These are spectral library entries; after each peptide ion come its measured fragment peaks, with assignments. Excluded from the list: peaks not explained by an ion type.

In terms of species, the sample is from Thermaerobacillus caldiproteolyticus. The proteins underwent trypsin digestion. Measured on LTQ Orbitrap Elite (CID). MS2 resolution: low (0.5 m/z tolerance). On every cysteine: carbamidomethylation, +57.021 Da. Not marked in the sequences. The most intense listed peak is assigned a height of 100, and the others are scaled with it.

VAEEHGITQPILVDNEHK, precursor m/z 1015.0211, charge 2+
{1064.60, 100%} = y9+; {965.48, 62%} = b9+; {1175.78, 41%} = b11+
{1464.02, 37%} = y13+; {1293.66, 36%} = y11+; {736.32, 34%} = b7+
{1294.83, 31%} = y11+ 13C; {1465.08, 24%} = y13+ 13C; {947.47, 23%} = b9-H2O+
{1387.72, 21%} = b13+; {1288.84, 21%} = b12+; {801.24, 20%} = y14++
{1046.59, 20%} = y9-H2O+; {1502.81, 20%} = b14+; {623.24, 20%} = b6+
{966.40, 19%} = b9+ 13C; {1746.03, 19%} = b16+; {854.41, 18%} = y7+
{510.21, 18%} = y4-NH3+; {1747.06, 16%} = b16+ 13C; {527.29, 15%} = y4+
{741.35, 14%} = y6+; {708.52, 13%} = a7+; {566.40, 13%} = b5+
{642.23, 13%} = y5+; {737.48, 13%} = b7+ 13C; {819.54, 12%} = b8-H2O+
{1176.86, 11%} = b11+ 13C
Chance of being right: 99%

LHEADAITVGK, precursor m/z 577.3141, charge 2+
{903.53, 100%} = y9+; {568.38, 63%} = p-H2O++; {520.81, 52%} = y10++
{251.13, 46%} = b2+; {904.51, 43%} = y9+ 13C; {774.45, 27%} = y8+
{380.16, 16%} = b3+; {775.61, 13%} = y8+ 13C; {234.08, 11%} = b2-NH3+
{404.24, 10%} = y4+; {703.46, 8%} = y7+; {566.26, 7%} = b5+
{750.42, 7%} = b7+; {588.42, 6%} = y6+; {885.44, 5%} = y9-H2O+
{223.25, 5%} = a2+; {950.57, 4%} = b9+; {362.17, 4%} = b3-H2O+
{751.52, 4%} = b7+ 13C; {851.48, 3%} = b8+
Chance of being right: 99%

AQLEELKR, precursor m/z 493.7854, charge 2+
{787.46, 100%} = y6+; {485.21, 92%} = p-H2O++; {674.35, 62%} = y5+
{200.03, 38%} = b2+; {788.43, 37%} = y6+ 13C; {394.34, 30%} = y6++
{545.33, 25%} = y4+; {675.40, 20%} = y5+ 13C; {175.05, 16%} = y1+
{182.96, 14%} = b2-NH3+; {313.09, 11%} = b3+; {303.16, 11%} = y2+
{416.28, 11%} = y3+; {546.38, 9%} = y4+ 13C; {414.21, 7%} = a4+
{684.31, 6%} = b6+; {442.24, 6%} = b4+; {527.30, 6%} = y4-H2O+
{770.42, 4%} = y6-NH3+; {417.41, 4%} = y3+ 13C
Chance of being right: 99%

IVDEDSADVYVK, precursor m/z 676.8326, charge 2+
{1140.57, 100%} = y10+; {1141.54, 52%} = y10+ 13C; {896.44, 36%} = y8+
{781.47, 15%} = y7+; {409.32, 13%} = y3+; {213.11, 11%} = b2+
{944.53, 10%} = b9+; {1025.55, 10%} = y9+; {572.21, 10%} = b5+
{897.49, 9%} = y8+ 13C; {623.34, 9%} = y5+; {694.46, 9%} = y6+
{1026.68, 6%} = y9+ 13C; {1122.56, 6%} = y10-H2O+; {845.37, 6%} = b8+
{508.35, 5%} = y4+; {620.35, 5%} = y11++; {782.39, 5%} = y7+ 13C
{1239.65, 5%} = y11+; {1206.55, 5%} = b11+; {328.18, 4%} = b3+
{570.91, 4%} = y10++; {1107.51, 4%} = b10+; {659.40, 4%} = b6+
{457.26, 3%} = b4+; {1240.82, 3%} = y11+ 13C; {695.43, 2%} = y6+ 13C
{945.65, 2%} = b9+ 13C; {712.31, 2%} = b7-H2O+; {392.40, 2%} = y3-NH3+
{410.43, 2%} = y3+ 13C; {573.33, 2%} = b5+ 13C; {1108.53, 2%} = b10+ 13C
{509.35, 1%} = y4+ 13C; {458.16, 1%} = b4+ 13C
Chance of being right: 99%

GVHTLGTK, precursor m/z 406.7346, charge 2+
{328.78, 100%} = y6++; {519.32, 24%} = y5+; {319.75, 21%} = y6-H2O++
{656.39, 16%} = y6+; {294.09, 10%} = b3+; {276.10, 7%} = b3-H2O+
{520.44, 5%} = y5+ 13C; {657.39, 5%} = y6+ 13C; {305.18, 5%} = y3+
{666.34, 4%} = b7+; {395.24, 3%} = b4+
Chance of being right: 99%

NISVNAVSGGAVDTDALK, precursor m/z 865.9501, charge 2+
{680.37, 100%} = b7-H2O+; {1033.59, 85%} = y11+; {662.36, 45%} = y6+
{946.54, 41%} = y10+; {1132.76, 31%} = y12+; {761.57, 23%} = y7+
{698.58, 21%} = b7+; {767.55, 21%} = b8-H2O+; {889.50, 21%} = y9+
{1317.84, 19%} = y14+; {582.29, 16%} = b6-NH3+; {825.47, 14%} = b9-NH3+
{814.44, 14%} = y8-H2O+ or a9+; {785.46, 13%} = b8+; {599.35, 13%} = b6+
{1203.85, 12%} = y13+; {832.57, 12%} = y8+; {1069.79, 12%} = b12+
Chance of being right: 99%